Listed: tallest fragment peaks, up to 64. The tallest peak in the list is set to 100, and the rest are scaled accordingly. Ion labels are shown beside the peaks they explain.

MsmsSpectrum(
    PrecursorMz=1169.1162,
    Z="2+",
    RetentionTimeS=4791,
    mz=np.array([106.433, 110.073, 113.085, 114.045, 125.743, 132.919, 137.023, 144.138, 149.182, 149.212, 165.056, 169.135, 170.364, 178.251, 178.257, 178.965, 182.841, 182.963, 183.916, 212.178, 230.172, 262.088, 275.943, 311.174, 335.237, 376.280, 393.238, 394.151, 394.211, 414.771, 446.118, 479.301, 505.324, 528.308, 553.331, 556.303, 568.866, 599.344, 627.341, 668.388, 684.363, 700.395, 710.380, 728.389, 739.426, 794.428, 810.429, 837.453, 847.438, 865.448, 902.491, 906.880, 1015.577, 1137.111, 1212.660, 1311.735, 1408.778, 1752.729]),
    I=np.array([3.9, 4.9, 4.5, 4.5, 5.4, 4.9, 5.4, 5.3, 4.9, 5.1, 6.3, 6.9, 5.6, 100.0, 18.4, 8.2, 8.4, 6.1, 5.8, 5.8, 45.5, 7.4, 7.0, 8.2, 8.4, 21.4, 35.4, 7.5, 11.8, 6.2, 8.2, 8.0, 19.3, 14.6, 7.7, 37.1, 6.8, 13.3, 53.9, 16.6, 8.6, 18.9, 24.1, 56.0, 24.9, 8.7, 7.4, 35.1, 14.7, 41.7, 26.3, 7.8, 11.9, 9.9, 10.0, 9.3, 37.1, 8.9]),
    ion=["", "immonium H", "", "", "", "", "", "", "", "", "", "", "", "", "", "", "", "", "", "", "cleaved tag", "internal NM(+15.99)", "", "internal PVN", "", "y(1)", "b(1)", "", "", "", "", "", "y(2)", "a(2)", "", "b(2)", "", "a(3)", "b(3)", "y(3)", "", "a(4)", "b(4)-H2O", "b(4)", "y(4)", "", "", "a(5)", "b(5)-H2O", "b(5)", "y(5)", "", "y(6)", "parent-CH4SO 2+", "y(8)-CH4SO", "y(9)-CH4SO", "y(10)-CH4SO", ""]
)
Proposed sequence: (+229.16)-YYATHPVNM(+15.99)IYAYEK(+229.16), firm, 99%
Mass error: +11.2 ppm
Backbone bonds with an ion: 11 of 14
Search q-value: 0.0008
Protein's organism: Desulfitobacterium hafniense

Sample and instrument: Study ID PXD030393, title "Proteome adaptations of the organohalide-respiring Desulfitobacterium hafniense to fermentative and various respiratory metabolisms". The sample was obtained from Desulfitobacterium hafniense DCB-2. Sample conditions: strain: DCB-2; material: cells; extract: OFF-Gel peptide fraction; fraction: 09. Protease: trypsin. The spectra come from Orbitrap Fusion Lumos, and fragmentation was by HCD.